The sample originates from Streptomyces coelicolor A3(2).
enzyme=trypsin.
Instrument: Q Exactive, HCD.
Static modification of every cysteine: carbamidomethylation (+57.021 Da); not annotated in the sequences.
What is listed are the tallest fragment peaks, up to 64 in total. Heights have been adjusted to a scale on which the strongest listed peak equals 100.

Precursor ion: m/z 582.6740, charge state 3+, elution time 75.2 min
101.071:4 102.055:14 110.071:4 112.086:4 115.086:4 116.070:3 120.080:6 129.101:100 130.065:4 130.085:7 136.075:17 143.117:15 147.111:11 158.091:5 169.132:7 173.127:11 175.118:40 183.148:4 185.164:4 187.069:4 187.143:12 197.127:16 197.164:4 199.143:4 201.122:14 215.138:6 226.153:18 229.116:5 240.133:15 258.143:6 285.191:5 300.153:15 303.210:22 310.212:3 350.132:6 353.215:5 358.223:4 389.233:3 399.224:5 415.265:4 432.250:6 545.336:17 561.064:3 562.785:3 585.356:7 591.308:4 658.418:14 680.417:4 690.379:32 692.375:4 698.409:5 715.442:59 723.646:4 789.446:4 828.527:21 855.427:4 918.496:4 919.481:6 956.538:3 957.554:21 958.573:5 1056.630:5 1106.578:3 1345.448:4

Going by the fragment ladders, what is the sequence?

For the precursor at m/z 582.6740 in charge state 3+, the neutral mass is 1745.000 Da.

y ladder, starting at 19.018 for water plus a proton, read from the C-terminus:
y1 175.118: +156.100 = R
y2 303.210: +128.092 = K
y3 432.250: +129.040 = E
y4 545.336: +113.086 = L/I
y5 658.418: +113.082 = L/I
y6 715.442: +57.024 = G
y7 828.527: +113.085 = L/I
y8 957.554: +129.027 = E
y9 1056.630: +99.076 = V
Between the last y ion and the whole peptide (MH+): 689.38 = a gap that this step does not resolve

With a proton (1.007) as the starting point, the b ladder from the N-terminus reads:
b ion 591.308: +590.301 = a gap that this step does not resolve
b ion 690.379: +99.071 = V
b ion 789.446: +99.067 = V
b ion 918.496: +129.050 = E

Putting the steps together: <gap 590.301>VVELGLLEKR. This is not a full sequence. Each L may be isoleucine.

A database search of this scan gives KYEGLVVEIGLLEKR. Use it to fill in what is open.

Gap 590.301 -> KYEGL (590.306)
Peptide mass: 1745.009 Da (calculated).

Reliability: confident, 98%
Assignments: immonium E (102.06); immonium R-NH3 (112.09); immonium Y (136.08); y1-NH3 (158.09); y1 (175.12); internal-EG (187.07); internal-VV (199.14); internal-VE-CO (201.12); internal-VE (229.12); internal-EK-H2O (240.13); internal-EK (258.14); internal-EGL (300.15); y2 (303.21); internal-YEG (350.13); y6^2 (358.22); y3 (432.25); y4 (545.34); b5 (591.31); y5 (658.42); b6 (690.38); y6-NH3 (698.41); y6 (715.44); b7 (789.45); y7 (828.53); b8 (918.50); y8 (957.55); y9 (1056.63)